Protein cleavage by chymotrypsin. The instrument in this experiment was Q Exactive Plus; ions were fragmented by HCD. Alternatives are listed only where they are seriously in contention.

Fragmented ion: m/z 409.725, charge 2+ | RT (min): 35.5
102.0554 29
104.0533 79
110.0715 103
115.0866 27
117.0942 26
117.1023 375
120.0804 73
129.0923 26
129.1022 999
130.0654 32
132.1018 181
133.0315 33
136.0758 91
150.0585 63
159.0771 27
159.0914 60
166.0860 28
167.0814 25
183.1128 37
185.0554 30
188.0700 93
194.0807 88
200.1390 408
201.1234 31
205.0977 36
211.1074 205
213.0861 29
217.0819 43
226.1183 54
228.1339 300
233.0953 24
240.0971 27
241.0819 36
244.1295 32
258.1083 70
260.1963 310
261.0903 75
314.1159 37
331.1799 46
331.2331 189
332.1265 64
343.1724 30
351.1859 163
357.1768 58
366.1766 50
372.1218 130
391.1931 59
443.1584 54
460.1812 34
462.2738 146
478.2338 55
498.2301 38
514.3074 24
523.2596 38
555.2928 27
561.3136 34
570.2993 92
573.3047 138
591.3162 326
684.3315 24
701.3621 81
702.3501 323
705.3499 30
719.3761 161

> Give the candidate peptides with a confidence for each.
VQEMAKL 99%

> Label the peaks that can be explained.
| m/z | ion |
|---|---|
| 102.0554 | immonium E |
| 104.0533 | immonium M |
| 132.1018 | y1 |
| 200.1390 | a2 |
| 211.1074 | b2-NH3 |
| 228.1339 | b2 |
| 233.0953 | int. EM-CO |
| 240.0971 | int. QE-H2O |
| 258.1083 | int. QE |
| 260.1963 | y2 |
| 261.0903 | int. EM |
| 314.1159 | int. EMA-H2O |
| 331.1799 | int. MAK |
| 331.2331 | y3 |
| 332.1265 | int. EMA |
| 351.1859 | y6-H2O++ |
| 357.1768 | b3 |
| 462.2738 | y4 |
| 573.3047 | y5-H2O |
| 591.3162 | y5 |
| 701.3621 | y6-H2O |
| 702.3501 | y6-NH3 |
| 719.3761 | y6 |